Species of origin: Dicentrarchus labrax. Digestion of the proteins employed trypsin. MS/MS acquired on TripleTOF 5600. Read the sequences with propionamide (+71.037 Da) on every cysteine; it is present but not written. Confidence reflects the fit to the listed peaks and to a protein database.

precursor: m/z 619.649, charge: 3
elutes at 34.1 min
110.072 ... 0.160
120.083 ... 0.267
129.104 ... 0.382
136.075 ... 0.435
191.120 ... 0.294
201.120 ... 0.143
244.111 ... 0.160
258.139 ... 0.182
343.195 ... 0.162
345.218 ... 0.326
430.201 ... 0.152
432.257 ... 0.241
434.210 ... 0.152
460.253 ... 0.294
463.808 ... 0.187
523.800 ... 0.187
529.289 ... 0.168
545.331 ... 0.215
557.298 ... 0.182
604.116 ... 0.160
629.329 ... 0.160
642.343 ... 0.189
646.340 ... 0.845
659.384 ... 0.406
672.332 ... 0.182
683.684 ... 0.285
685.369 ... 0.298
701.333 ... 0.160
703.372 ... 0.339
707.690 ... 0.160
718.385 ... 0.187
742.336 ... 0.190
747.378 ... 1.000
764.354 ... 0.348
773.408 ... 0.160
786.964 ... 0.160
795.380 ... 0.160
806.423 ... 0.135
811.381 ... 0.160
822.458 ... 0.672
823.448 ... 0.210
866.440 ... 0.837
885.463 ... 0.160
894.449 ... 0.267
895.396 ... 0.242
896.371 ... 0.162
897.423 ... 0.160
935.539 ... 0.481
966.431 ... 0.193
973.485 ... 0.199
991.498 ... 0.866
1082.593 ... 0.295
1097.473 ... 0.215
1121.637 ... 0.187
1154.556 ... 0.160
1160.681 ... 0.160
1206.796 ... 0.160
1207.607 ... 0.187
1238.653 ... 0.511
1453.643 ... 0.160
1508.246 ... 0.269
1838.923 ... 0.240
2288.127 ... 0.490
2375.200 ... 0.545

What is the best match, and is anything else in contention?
{"AFQDKLYPFTWDAVR": 0.99}

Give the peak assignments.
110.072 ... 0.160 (?)
120.083 ... 0.267 (imm(F))
129.104 ... 0.382 (?)
136.075 ... 0.435 (imm(Y))
191.120 ... 0.294 (a2)
201.120 ... 0.143 (?)
244.111 ... 0.160 (?)
258.139 ... 0.182 (?)
343.195 ... 0.162 (?)
345.218 ... 0.326 (y3)
430.201 ... 0.152 (?)
432.257 ... 0.241 (?)
434.210 ... 0.152 (?)
460.253 ... 0.294 (y4)
463.808 ... 0.187 (?)
523.800 ... 0.187 (?)
529.289 ... 0.168 (?)
545.331 ... 0.215 (?)
557.298 ... 0.182 (?)
604.116 ... 0.160 (?)
629.329 ... 0.160 (?)
642.343 ... 0.189 (?)
646.340 ... 0.845 (y5)
659.384 ... 0.406 (?)
672.332 ... 0.182 (?)
683.684 ... 0.285 (?)
685.369 ... 0.298 (b6-H2O)
701.333 ... 0.160 (?)
703.372 ... 0.339 (b6)
707.690 ... 0.160 (?)
718.385 ... 0.187 (?)
742.336 ... 0.190 (?)
747.378 ... 1.000 (y6)
764.354 ... 0.348 (?)
773.408 ... 0.160 (?)
786.964 ... 0.160 (?)
795.380 ... 0.160 (?)
806.423 ... 0.135 (?)
811.381 ... 0.160 (?)
822.458 ... 0.672 (?)
823.448 ... 0.210 (?)
866.440 ... 0.837 (b7)
885.463 ... 0.160 (?)
894.449 ... 0.267 (y7)
895.396 ... 0.242 (?)
896.371 ... 0.162 (?)
897.423 ... 0.160 (?)
935.539 ... 0.481 (?)
966.431 ... 0.193 (?)
973.485 ... 0.199 (y8-H2O)
991.498 ... 0.866 (y8)
1082.593 ... 0.295 (?)
1097.473 ... 0.215 (?)
1121.637 ... 0.187 (?)
1154.556 ... 0.160 (y9)
1160.681 ... 0.160 (?)
1206.796 ... 0.160 (?)
1207.607 ... 0.187 (?)
1238.653 ... 0.511 (?)
1453.643 ... 0.160 (?)
1508.246 ... 0.269 (?)
1838.923 ... 0.240 (?)
2288.127 ... 0.490 (?)
2375.200 ... 0.545 (?)

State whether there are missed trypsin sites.
The count is 1, after K5.

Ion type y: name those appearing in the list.
y3, y4, y5, y6, y7, y8 and y9.